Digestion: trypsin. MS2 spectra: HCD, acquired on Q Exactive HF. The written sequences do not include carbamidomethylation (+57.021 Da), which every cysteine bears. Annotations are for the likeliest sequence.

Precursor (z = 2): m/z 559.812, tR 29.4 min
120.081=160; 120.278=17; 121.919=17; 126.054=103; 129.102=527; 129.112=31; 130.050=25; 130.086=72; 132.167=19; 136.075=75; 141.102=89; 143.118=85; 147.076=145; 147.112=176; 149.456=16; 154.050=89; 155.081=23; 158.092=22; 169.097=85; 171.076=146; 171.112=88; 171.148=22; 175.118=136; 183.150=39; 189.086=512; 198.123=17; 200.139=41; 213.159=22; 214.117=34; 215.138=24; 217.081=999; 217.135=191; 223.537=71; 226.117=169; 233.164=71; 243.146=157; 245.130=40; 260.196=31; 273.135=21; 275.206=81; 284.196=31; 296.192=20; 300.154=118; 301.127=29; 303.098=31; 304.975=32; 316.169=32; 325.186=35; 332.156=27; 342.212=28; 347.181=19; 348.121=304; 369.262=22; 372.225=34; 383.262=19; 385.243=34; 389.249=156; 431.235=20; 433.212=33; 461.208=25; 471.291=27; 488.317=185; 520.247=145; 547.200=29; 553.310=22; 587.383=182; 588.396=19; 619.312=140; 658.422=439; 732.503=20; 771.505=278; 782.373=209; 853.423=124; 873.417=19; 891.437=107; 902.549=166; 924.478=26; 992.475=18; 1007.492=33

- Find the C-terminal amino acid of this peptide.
  Lysine (K)

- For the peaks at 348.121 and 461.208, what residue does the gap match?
  The gap comes to 113.087. The residue that fits is leucine or isoleucine (L/I), residue mass 113.084.

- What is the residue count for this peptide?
  The peptide is 10 residues long.

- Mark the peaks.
  217.081 is b2, 129.102 is y1-H2O, 189.086 is a2, 658.422 is y6, 348.121 is b3, 771.505 is y7, 217.135 is int(ML-CO), 488.317 is y4, 587.383 is y5, 147.112 is y1, 902.549 is y8, 243.146 is int(NK), 389.249 is y3, 171.112 is int(AV), 143.118 is int(AV-CO), 275.206 is y2, 130.086 is y1-NH3, 245.130 is int(ML), 214.117 is int(VN), 372.225 is y3-NH3, 433.212 is a4, 316.169 is int(MLA), 284.196 is int(LAV), 342.212 is int(VNK), 471.291 is y4-NH3, 461.208 is b4, 383.262 is int(LAVV)

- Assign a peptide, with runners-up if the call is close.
  SEMLAVVNKK (prob. 0.99)

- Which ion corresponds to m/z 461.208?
  For m/z 461.208, the assignment is b4: the first 4 residues (SEML), charge 1+.

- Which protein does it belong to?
  MAGE family member B1 (Mageb1, Q60761), residues 176 to 185; number of other genes with the same peptide: 4.